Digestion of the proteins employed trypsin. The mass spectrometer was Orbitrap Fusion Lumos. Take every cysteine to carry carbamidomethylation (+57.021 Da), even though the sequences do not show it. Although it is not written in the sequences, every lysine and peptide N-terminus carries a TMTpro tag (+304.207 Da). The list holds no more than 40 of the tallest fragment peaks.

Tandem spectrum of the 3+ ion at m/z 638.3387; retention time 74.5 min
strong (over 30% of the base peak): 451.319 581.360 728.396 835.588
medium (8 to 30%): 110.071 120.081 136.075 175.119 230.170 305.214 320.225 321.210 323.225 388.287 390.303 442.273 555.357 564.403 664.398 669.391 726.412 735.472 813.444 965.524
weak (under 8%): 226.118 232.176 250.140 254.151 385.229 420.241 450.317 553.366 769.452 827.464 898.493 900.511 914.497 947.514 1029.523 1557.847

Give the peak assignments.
{"451.319": "y1 +K", "669.391": "y3 +SM", "726.412": "y4 +G", "813.444": "y5 +S", "581.360": "b2 +LY", "728.396": "b3 +M(ox)", "827.464": "b4 +V", "914.497": "b5 +S", "1029.523": "b6 +D", "664.398": "b3-CH4SO", "965.524": "b6-CH4SO", "390.303": "a1", "553.366": "a2", "136.075": "imm. Y", "305.214": "cleaved tag"}

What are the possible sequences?
LYM(ox)VSDASGSMK - 0.99